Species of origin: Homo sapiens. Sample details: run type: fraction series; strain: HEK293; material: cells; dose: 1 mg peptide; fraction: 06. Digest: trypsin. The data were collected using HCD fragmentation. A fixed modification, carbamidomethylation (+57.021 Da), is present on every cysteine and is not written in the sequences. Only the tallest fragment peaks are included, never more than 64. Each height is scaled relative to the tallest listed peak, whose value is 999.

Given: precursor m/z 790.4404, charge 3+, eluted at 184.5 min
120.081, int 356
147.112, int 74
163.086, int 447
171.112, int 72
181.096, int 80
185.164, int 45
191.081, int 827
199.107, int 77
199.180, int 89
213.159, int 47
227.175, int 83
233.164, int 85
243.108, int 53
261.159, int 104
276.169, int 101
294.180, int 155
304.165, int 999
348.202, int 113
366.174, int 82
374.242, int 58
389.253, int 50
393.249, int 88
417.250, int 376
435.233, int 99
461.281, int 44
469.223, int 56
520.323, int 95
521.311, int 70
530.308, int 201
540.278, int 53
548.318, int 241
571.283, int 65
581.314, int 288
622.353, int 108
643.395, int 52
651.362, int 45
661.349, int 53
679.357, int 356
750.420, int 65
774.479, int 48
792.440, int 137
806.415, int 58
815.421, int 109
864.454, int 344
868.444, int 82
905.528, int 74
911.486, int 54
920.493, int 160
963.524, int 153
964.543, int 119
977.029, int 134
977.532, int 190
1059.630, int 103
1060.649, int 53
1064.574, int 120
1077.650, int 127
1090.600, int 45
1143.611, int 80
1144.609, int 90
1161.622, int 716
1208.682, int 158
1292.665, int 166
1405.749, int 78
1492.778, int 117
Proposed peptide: (+43.01)-FLIIPLHSLMPTVNQTQVFK
Conf.: 99%
Theoretical neutral mass: 2368.2977 Da
Precursor mass error: +0.7 ppm
Explained intensity: 86%
Backbone bonds with an ion: 18 of 19
Precursor neutral mass: 2368.299 Da
What each peak is: immonium F (120.081); y1 (147.112); a1 (163.086); int. PT-28 (171.112); int. PT-18 (181.096); b1 (191.081); int. PT (199.107); int. LI-28 (199.180); int. LI (227.175); int. NQ (243.108); y4(2+) (261.159); a2 (276.169); y2 (294.180); b2 (304.165); int. PLH (348.202); a3 (389.253); y3 (393.249); b3 (417.250); int. PLHS (435.233); int. HSLM (469.223); y4 (521.311); int. PTVNQ (540.278); int. PLHSL (548.318); y10(2+) (581.314); y5 (622.353); int. PLHSLM (679.357); y6 (750.420); y14-18(2+) (806.415); y14(2+) (815.421); y7 (864.454); y16-18(2+) (911.486); y16(2+) (920.493); y8 (963.524); y17(2+) (977.029); y17(2+)+i (977.532); b9-18 (1059.630); y9 (1064.574); b9 (1077.650); y10-18 (1143.611); y10-17 (1144.609); y10 (1161.622); b10 (1208.682); y11 (1292.665); y12 (1405.749); y13 (1492.778)